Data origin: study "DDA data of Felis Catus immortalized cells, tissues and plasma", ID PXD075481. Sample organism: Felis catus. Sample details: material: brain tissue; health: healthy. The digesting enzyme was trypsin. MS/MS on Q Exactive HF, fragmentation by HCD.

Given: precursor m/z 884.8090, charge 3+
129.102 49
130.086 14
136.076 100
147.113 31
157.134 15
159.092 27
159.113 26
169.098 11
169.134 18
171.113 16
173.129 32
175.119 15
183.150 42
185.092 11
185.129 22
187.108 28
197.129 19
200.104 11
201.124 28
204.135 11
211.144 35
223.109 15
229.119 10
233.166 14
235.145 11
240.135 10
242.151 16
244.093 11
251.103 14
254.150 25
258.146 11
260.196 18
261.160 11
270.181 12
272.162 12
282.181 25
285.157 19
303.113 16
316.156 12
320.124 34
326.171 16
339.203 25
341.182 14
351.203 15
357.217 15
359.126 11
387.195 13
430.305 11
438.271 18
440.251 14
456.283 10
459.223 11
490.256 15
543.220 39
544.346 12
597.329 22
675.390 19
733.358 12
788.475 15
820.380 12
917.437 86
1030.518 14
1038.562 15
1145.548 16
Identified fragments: 147.113 = y1 +K; 490.256 = y4 +DVE; 733.358 = y6 +GW; 820.380 = y7 +S; 917.437 = y8 +P; 459.223 = y8^2; 1030.518 = y9 +I; 1145.548 = y10 +D; 187.108 = b2 +SV; 357.217 = b4 +LG; 456.283 = b5 +V; 129.102 = y1-H2O; 130.086 = y1-NH3; 258.146 = y2-H2O; 169.098 = b2-H2O; 282.181 = b3-H2O; 339.203 = b4-H2O; 438.271 = b5-H2O; 159.113 = a2; 254.150 = internal GLT-H2O; 270.181 = internal VLG; 272.162 = internal GLT; 326.171 = internal DIP; 543.220 = internal PSGWD; 597.329 = internal PIASID; 159.092 = immonium W
Proposed peptide: SVLGVLSGLTVPIASIDIPSGWDVEK
Probability: 90%
Other contenders: none
Molecular formula: C121H198N28O38; Calculated monoisotopic mass: 2651.4422 Da; Error: -13.9 ppm; Intensity explained: 45%; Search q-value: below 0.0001; Organism: Felis catus; Measured neutral mass: 2651.405 Da; Order not fixed by the main ion series: S1-V2, L3-G4, L6-I16, G21-W22, D23-E25